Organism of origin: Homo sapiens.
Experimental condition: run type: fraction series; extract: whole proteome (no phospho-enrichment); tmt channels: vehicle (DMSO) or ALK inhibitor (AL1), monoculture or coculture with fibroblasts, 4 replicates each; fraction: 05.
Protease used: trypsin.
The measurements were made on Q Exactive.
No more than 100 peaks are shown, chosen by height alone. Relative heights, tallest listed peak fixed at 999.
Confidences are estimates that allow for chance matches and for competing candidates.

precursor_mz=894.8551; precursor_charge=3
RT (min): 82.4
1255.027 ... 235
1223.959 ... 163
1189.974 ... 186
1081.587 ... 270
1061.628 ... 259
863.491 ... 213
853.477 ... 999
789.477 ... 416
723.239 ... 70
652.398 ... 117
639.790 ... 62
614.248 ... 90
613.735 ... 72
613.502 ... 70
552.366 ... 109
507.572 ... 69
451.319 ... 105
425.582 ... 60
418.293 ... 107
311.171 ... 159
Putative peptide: (tmtpro)-IFSPNVVNLTLVDLPGM(ox)TK(tmtpro)
Probability: 0.85
Other candidates: (tmtpro)-IFSPNVVNLTLVDLP(ox)GMTK(tmtpro), probability 0.05
Molecular formula: C110[13C]14H206N24[15N]4O34S
Calculated monoisotopic mass: 2681.5323 Da
Mass error: +4.2 ppm
Share of listed intensity explained: 72%
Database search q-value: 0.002
Protein: Dynamin-1-like protein (DNM1L, O00429)
Protein's organism: Homo sapiens
Neutral mass: 2681.543 Da
Labelled peaks (first sequence):
853.477 y5
789.477 y5-CH4SO
1081.587 y7
1061.628 b7
863.491 b5
311.171 internal-PNV
652.398 b3
552.366 y2
418.293 b1
451.319 y1